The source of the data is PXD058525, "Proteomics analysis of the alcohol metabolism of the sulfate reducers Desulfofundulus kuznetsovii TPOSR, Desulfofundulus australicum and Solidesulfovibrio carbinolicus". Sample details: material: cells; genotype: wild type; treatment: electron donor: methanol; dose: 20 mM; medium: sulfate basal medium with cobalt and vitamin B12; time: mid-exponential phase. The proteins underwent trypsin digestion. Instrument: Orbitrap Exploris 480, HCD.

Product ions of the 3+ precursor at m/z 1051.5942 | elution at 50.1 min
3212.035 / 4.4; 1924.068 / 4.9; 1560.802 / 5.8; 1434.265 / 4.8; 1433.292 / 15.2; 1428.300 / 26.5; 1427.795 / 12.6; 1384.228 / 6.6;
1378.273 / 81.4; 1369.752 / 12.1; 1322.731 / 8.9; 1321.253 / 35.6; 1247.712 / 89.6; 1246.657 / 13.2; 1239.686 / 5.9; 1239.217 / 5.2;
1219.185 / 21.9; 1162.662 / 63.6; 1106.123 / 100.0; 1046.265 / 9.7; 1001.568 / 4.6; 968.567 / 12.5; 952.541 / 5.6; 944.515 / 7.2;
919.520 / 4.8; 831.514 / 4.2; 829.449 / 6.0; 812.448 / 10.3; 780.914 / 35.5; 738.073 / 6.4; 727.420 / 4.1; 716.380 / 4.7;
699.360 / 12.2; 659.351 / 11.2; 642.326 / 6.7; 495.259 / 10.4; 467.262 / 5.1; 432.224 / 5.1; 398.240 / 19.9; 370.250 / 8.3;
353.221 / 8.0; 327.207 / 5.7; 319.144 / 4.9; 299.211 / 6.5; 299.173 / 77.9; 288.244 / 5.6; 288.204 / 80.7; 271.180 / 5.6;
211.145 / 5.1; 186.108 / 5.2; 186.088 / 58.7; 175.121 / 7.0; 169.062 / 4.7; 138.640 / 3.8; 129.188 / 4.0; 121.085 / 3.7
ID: ANLVNFGILPLLLVDKADYDRIPAGADIR
Conf.: 99%
Calculated monoisotopic mass: 3151.7394 Da; Precursor error: +6.8 ppm; Matched intensity: 86%; Backbone bonds with an ion: 15 of 28; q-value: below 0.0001; Source protein: Aconitate hydratase A (C3Y92_03145, A0A4P6HY93); Residues: 562-590; Residues the ladder does not order: A1-N2, P10-L12, L13-D15, K16-D18, Y19-D20, I22-D27
Fragment annotation: 169.062 b2-NH3; 175.121 y1; 186.088 b2; 211.145 internal LP; 271.180 a3; 288.204 y2; 299.173 b3; 319.144 internal NFG; 327.207 internal NLV; 398.240 b4; 432.224 internal NFGI; 495.259 b5-NH3; 642.326 b6-NH3; 659.351 b6; 716.380 b7; 780.914 y14(2+); 812.448 y8; 829.449 b8; 944.515 y17(2+); 968.567 y9; 1106.123 y20(2+); 1162.662 y21(2+); 1219.185 y22(2+); 1246.657 y11; 1247.712 y23(2+); 1321.253 y24(2+); 1369.752 y25-NH3(2+); 1378.273 y25(2+); 1427.795 y26(2+); 1428.300 y26(2+) iso1; 1433.292 b27(2+); 1560.802 y14